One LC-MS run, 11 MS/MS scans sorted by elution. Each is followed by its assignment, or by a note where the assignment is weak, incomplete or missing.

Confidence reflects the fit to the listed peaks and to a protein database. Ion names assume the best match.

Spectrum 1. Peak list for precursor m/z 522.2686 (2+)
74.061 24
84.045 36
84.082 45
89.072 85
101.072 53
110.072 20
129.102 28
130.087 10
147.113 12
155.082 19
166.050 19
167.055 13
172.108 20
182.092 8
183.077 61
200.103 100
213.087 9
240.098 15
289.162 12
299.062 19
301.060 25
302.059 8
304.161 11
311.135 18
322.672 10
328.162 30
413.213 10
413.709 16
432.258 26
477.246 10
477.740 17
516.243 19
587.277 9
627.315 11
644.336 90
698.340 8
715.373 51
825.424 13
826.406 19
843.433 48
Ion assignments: 147.113 -> y1 +K | 432.258 -> y3 +RE | 644.336 -> y5 +PD | 322.672 -> y5^2 | 715.373 -> y6 +A | 843.433 -> y7 +Q | 200.103 -> b2 +AQ | 328.162 -> b3 +Q | 129.102 -> y1-18 | 130.087 -> y1-17 | 627.315 -> y5-17 | 825.424 -> y7-18 | 826.406 -> y7-17 | 413.213 -> y7-18^2 | 413.709 -> y7-17^2 | 477.246 -> y8-18^2 | 477.740 -> y8-17^2 | 182.092 -> b2-18 | 183.077 -> b2-17 | 311.135 -> b3-17 | 172.108 -> a2 | 213.087 -> internal PD | 84.045 -> Imm-E-18 | 84.082 -> Imm-K-17 | 101.072 -> Imm-Q
Possible sequences:
1. AQQAPDREK with an M+1 precursor (almost certain)
Formula: C42H71N15O16; Monoisotopic mass: 1041.5203 Da; Matched intensity: 71%; Bonds covered: 5 of 8; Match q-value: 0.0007

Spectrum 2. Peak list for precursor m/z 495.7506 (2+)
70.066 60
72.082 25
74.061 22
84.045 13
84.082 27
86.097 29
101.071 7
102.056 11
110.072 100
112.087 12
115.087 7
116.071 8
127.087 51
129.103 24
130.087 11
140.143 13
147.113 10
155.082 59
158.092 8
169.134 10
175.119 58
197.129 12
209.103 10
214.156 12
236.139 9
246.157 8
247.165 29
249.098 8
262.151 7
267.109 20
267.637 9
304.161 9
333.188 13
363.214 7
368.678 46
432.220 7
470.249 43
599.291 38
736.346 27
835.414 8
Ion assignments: 175.119 -> y1 +R | 262.151 -> y2 +S | 333.188 -> y3 +A | 470.249 -> y4 +H | 599.291 -> y5 +E | 736.346 -> y6 +H | 368.678 -> y6^2 | 835.414 -> y7 +V | 155.082 -> b2 +GP | 158.092 -> y1-17 | 236.139 -> b3-18 | 127.087 -> a2 | 169.134 -> internal PV-28 | 197.129 -> internal PV | 209.103 -> internal HA | 249.098 -> internal HE-18 | 267.109 -> internal HE | 70.066 -> Imm-P | 72.082 -> Imm-V | 84.045 -> Imm-E-18 | 102.056 -> Imm-E | 110.072 -> Imm-H | 112.087 -> Imm-R-17
Possible sequences:
1. GPVHEHASR with an M+1 precursor (almost certain)
Formula: C41H64N16O13; Monoisotopic mass: 988.4839 Da; Matched intensity: 73%; Bonds covered: 7 of 8; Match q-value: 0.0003

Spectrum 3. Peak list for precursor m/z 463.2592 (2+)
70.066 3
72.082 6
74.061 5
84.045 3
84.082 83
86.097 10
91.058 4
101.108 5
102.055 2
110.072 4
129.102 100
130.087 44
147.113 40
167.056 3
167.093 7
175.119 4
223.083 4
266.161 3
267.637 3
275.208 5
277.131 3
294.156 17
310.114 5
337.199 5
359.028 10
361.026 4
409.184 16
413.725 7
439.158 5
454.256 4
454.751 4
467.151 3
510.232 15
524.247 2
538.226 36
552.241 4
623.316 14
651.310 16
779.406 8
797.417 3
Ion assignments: 147.113 -> y1 +K | 275.208 -> y2 +K | 413.725 -> y6^2 | 294.156 -> b2 +VH[+57.0215] | 409.184 -> b3 +D | 538.226 -> b4 +E | 651.310 -> b5 +L | 779.406 -> b6 +K | 129.102 -> y1-18 | 130.087 -> y1-17 | 266.161 -> a2 | 510.232 -> a4 | 623.316 -> a5 | 454.256 -> parent-18^2 | 454.751 -> parent-17^2 | 310.114 -> internal H[+57.0215]D | 439.158 -> internal H[+57.0215]DE | 552.241 -> internal H[+57.0215]DEL | 72.082 -> Imm-V | 84.045 -> Imm-E-18 | 84.082 -> Imm-K-17 | 86.097 -> Imm-L/I | 101.108 -> Imm-K | 102.055 -> Imm-E | 110.072 -> Imm-H
Possible sequences:
1. VH[+57.0215]DELKK (about even)
2. [+57.0215]-VHDELKK (less likely)
The site of the modification is ambiguous.

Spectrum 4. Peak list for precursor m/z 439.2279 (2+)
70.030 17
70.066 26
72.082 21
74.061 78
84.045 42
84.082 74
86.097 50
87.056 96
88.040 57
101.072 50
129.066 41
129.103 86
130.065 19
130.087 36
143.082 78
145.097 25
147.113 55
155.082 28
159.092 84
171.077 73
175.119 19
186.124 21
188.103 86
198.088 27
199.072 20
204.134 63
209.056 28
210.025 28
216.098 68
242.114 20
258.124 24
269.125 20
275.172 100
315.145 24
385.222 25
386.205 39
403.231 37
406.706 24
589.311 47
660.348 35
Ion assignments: 147.113 -> y1 +K | 204.134 -> y2 +G | 275.172 -> y3 +A | 403.231 -> y4 +Q | 589.311 -> y5 +W | 660.348 -> y6 +A | 216.098 -> b2 +NT | 129.103 -> y1-18 | 130.087 -> y1-17 | 186.124 -> y2-18 | 385.222 -> y4-18 | 386.205 -> y4-17 | 198.088 -> b2-18 | 199.072 -> b2-17 | 269.125 -> b3-18 | 87.056 -> a1 | 188.103 -> a2 | 129.066 -> internal AG | 258.124 -> internal AW | 315.145 -> internal WQ | 74.061 -> Imm-T | 84.045 -> Imm-Q-17 | 84.082 -> Imm-K-17 | 101.072 -> Imm-Q | 159.092 -> Imm-W
Possible sequences:
1. NTAWQAGK with an M+2 precursor (almost certain)
Formula: C38H58N12O12; Monoisotopic mass: 874.4297 Da; Matched intensity: 71%; Bonds covered: 6 of 7; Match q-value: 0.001

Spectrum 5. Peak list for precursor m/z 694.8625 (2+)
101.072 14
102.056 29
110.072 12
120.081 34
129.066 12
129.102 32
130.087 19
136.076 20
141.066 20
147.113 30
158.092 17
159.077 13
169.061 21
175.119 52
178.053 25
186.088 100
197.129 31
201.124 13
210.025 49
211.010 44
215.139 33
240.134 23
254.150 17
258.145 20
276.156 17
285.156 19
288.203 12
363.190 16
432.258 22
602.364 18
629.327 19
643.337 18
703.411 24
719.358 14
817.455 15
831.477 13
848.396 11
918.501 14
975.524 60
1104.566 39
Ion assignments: 175.119 -> y1 +R | 432.258 -> y4 +ASV | 602.364 -> y6 +AV | 703.411 -> y7 +T | 831.477 -> y8 +Q | 918.501 -> y9 +S | 975.524 -> y10 +G | 1104.566 -> y11 +E | 186.088 -> b2 +AN | 285.156 -> b3 +V | 169.061 -> b2-17 | 158.092 -> a2 | 240.134 -> internal VAS-18 | 258.145 -> internal VAS | 101.072 -> Imm-Q | 102.056 -> Imm-E
Possible sequences:
1. ANVEGSQTAVASVR (almost certain)
Formula: C56H97N19O22; Monoisotopic mass: 1387.7056 Da; Matched intensity: 48%; Bonds covered: 9 of 13; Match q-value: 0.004

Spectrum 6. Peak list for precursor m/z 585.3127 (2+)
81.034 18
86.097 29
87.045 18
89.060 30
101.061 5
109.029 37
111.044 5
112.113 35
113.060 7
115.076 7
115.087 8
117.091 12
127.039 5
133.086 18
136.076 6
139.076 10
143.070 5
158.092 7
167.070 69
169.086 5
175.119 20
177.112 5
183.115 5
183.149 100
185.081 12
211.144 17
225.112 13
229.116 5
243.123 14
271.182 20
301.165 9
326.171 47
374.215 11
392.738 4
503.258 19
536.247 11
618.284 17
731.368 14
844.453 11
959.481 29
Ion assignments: 175.119 -> y1 +R | 374.215 -> y4 +AGA | 503.258 -> y5 +E | 618.284 -> y6 +D | 731.368 -> y7 +I | 844.453 -> y8 +L | 959.481 -> y9 +D | 211.144 -> b2 +[+26.0157]-AI | 326.171 -> b3 +D | 158.092 -> y1-17 | 183.149 -> a2 | 86.097 -> Imm-L/I
Possible sequences:
1. [+26.0157]-AIDLIDEAGAR (highly likely)
Monoisotopic mass: 1168.6088 Da; Matched intensity: 45%; Bonds covered: 7 of 10; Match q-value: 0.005

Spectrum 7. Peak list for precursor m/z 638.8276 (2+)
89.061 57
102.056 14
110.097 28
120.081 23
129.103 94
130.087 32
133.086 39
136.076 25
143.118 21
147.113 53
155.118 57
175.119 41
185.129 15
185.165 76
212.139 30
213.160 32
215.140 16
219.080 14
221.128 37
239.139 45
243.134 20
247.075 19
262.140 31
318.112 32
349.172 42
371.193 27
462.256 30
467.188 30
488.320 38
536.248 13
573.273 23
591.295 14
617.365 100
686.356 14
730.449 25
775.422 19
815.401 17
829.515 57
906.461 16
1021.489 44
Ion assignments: 147.113 -> y1 +K | 262.140 -> y2 +D | 349.172 -> y3 +S | 462.256 -> y4 +L | 591.295 -> y5 +E | 775.422 -> y7 +AL | 906.461 -> y8 +M | 1021.489 -> y9 +D | 371.193 -> b3 +[+26.0157]-TKD | 573.273 -> b5 +MA | 686.356 -> b6 +L | 815.401 -> b7 +E | 129.103 -> y1-18 | 130.087 -> y1-17 | 239.139 -> b2-17 | 318.112 -> internal DMA | 102.056 -> Imm-E
Possible sequences:
1. [+26.0157]-TKDMALELSDK (highly likely)
Monoisotopic mass: 1275.6381 Da; Matched intensity: 40%; Bonds covered: 9 of 10; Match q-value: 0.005

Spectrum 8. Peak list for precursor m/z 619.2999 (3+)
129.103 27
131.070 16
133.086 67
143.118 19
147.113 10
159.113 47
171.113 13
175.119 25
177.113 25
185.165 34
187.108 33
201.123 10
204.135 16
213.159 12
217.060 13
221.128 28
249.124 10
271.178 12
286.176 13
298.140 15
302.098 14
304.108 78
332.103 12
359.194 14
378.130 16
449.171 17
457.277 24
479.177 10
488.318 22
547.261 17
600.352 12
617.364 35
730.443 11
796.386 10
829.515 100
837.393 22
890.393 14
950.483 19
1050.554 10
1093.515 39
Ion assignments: 147.113 -> y1 +K | 204.135 -> y2 +G | 796.386 -> y7 | 1093.515 -> y10 +PAE | 547.261 -> y10^2 | 171.113 -> b2 +VA | 129.103 -> y1-18 | 187.108 -> y2-17 | 143.118 -> a2
Possible sequences:
1. VATFDDIPAEYKDADGK with an M+1 precursor (highly likely)
Formula: C82H123N19O30; Monoisotopic mass: 1853.8683 Da; Matched intensity: 20%; Bonds covered: 5 of 16; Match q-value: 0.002

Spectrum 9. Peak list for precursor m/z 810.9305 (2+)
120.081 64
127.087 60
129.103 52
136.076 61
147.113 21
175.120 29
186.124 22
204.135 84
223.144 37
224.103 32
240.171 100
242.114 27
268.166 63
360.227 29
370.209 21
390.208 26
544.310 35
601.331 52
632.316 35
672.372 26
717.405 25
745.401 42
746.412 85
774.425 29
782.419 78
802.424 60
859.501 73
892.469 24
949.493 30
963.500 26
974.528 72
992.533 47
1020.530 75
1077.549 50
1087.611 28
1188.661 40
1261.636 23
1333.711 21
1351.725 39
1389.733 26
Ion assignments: no assignments
Possible sequences: none found

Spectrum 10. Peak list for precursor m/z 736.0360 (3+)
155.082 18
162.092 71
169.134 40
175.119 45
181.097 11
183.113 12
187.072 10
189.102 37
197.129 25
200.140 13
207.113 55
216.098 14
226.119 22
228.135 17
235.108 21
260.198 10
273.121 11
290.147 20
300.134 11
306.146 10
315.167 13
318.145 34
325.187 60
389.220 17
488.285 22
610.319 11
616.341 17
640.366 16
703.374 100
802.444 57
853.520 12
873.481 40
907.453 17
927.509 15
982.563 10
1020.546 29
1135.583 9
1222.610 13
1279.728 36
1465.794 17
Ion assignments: 175.119 -> y1 +R | 290.147 -> y2 +D | 389.220 -> y3 +V | 488.285 -> y4 +V | 616.341 -> y5 +Q | 703.374 -> y6 +S | 802.444 -> y7 +V | 873.481 -> y8 +A | 1020.546 -> y9 +F | 1135.583 -> y10 +D | 1222.610 -> y11 +S | 273.121 -> y2-17 | 155.082 -> b2-18 | 226.119 -> b3-18 | 200.140 -> internal QV-28 | 207.113 -> internal AY-28 | 216.098 -> internal SQ | 228.135 -> internal QV | 235.108 -> internal AY | 306.146 -> internal AYA | 315.167 -> internal VSQ
Possible sequences:
1. ATAYAYLSAASDFAVSQVVDR with an M+1 precursor (almost certain)
Formula: C98H149N25O33; Monoisotopic mass: 2204.0750 Da; Matched intensity: 55%; Bonds covered: 11 of 20; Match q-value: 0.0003

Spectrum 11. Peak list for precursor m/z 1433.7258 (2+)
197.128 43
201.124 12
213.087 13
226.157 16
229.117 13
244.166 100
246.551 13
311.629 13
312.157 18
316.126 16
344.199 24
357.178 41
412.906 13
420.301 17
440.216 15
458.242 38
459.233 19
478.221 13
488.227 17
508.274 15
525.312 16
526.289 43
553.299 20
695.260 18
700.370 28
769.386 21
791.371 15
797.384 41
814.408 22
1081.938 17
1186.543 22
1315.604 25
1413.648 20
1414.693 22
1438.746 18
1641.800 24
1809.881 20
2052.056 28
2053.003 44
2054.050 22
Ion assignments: 244.166 -> y2 +PK | 1186.543 -> y9 | 1641.800 -> y14 | 2052.056 -> y18 | 357.178 -> b4 | 553.299 -> b6 +PV | 700.370 -> b7 +F | 814.408 -> b8 +N | 226.157 -> y2-18 | 797.384 -> b8-17 | 312.157 -> internal DPV | 344.199 -> internal PVF | 458.242 -> internal PVFN | 526.289 -> internal PLSLD
Possible sequences:
1. AGIDPVFNPLSLDIVGATFWETYDPK with an M+1 precursor (highly likely)
Formula: C135H197N29O40; Monoisotopic mass: 2864.4273 Da; Matched intensity: 49%; Bonds covered: 7 of 25; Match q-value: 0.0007

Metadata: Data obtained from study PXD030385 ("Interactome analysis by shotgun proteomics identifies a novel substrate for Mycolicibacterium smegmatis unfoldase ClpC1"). Material from Mycolicibacterium smegmatis MC2 155 was analysed. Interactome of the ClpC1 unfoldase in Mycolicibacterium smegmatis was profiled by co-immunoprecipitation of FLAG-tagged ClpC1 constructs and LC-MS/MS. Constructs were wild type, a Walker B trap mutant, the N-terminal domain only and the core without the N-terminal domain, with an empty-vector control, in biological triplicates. The digestion used trypsin. The data come from Q Exactive.